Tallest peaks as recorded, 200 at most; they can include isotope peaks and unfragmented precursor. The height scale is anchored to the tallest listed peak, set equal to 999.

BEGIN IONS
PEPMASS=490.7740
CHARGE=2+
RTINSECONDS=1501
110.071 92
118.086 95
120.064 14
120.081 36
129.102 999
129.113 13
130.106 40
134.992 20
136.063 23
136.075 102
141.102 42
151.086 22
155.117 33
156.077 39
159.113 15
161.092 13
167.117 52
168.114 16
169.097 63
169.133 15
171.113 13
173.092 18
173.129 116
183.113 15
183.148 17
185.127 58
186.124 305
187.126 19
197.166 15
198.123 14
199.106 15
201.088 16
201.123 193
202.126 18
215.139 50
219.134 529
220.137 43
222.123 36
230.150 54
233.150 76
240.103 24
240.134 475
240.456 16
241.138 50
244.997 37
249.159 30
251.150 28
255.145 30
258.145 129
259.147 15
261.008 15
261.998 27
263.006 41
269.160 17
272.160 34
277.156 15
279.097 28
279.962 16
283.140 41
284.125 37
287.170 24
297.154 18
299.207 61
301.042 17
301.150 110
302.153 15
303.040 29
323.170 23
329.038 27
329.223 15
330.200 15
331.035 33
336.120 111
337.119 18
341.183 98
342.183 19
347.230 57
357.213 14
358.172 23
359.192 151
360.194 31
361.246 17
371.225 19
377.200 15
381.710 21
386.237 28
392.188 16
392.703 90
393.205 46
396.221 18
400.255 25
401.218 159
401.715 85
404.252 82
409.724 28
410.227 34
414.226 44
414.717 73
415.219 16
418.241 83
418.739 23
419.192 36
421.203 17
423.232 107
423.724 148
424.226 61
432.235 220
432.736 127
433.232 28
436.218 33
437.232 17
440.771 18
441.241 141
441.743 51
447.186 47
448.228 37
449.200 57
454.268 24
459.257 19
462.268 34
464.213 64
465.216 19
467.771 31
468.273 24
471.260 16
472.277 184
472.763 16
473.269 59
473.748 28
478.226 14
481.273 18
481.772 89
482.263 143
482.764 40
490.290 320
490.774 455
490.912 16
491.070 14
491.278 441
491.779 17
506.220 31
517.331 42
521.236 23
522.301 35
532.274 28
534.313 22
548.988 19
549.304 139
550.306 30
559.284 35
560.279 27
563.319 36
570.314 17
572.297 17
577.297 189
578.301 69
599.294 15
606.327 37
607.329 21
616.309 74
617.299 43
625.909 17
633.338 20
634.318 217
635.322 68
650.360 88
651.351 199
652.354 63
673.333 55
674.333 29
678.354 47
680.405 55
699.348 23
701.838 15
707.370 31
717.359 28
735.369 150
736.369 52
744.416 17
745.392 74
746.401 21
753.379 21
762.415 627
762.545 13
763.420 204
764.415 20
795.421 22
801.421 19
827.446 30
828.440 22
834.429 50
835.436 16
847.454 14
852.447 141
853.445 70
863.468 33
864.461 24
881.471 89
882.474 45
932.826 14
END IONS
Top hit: KGDYLGKTV (near certain)
Mods: none
Formula: C44H73N11O14
Theoretical neutral mass: 979.5338 Da
Cleavages seen: 8 of 8
Protein: CTP synthase 1 (CTPS1, P17812)
Species: Homo sapiens
What each peak is: 118.09 y(1), 136.08 imm(Y), 168.11 b(2)-H2O, 169.10 b(2)-NH3, 171.11 internal LG, 186.12 b(2), 187.13 b(2) M+1, 201.12 y(2)-H2O, 202.13 y(2)-H2O M+1, 219.13 y(2), 220.14 y(2) M+1, 230.15 internal KT, 249.16 internal YL-CO, 269.16 internal GKT-H2O, 277.16 internal YL, 279.10 internal DY, 283.14 b(3)-H2O, 284.13 b(3)-NH3, 287.17 internal GKT, 299.21 internal LGK, 301.15 b(3), 302.15 b(3) M+1, 330.20 y(3)-NH3, 336.12 internal GDY, 347.23 y(3), 381.71 b(7)++, 386.24 y(4)-H2O, 400.26 internal LGKT, 404.25 y(4), 423.23 b(8)-H2O++, 423.72 b(8)-NH3++, 424.23 b(8)-NH3++ M+1, 432.24 b(8)++, 432.74 b(8)++ M+1, 436.22 a(4), 447.19 b(4)-NH3, 449.20 internal GDYL, 462.27 internal YLGK, 464.21 b(4), 465.22 b(4) M+1, 481.77 precursor-H2O++, 482.26 precursor-NH3++, 482.76 precursor-NH3++ M+1, 490.77 precursor++, 491.28 precursor++ M+1, 491.78 precursor++ M+2, 517.33 y(5), 549.30 a(5), 550.31 a(5) M+1, 559.28 b(5)-H2O, 577.30 b(5), 578.30 b(5) M+1, 606.33 a(6), 607.33 a(6) M+1, 616.31 b(6)-H2O, 617.30 b(6)-NH3, 634.32 b(6), 635.32 b(6) M+1, 680.41 y(6), 745.39 b(7)-NH3, 746.40 b(7)-NH3 M+1, 762.42 b(7), 763.42 b(7) M+1, 795.42 y(7), 834.43 y(8)-H2O, 835.44 y(8)-H2O M+1, 852.45 y(8), 853.45 y(8) M+1, 863.47 b(8)

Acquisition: Species in the dataset: Escherichia coli and Homo sapiens. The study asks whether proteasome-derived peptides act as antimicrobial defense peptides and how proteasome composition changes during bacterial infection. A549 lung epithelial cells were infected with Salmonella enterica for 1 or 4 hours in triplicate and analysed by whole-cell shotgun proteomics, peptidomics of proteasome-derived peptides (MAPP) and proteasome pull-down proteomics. Recorded for this sample: strain: A549; material: cells. Undigested sample; no protease applied. These are HCD spectra acquired on Orbitrap Exploris 480.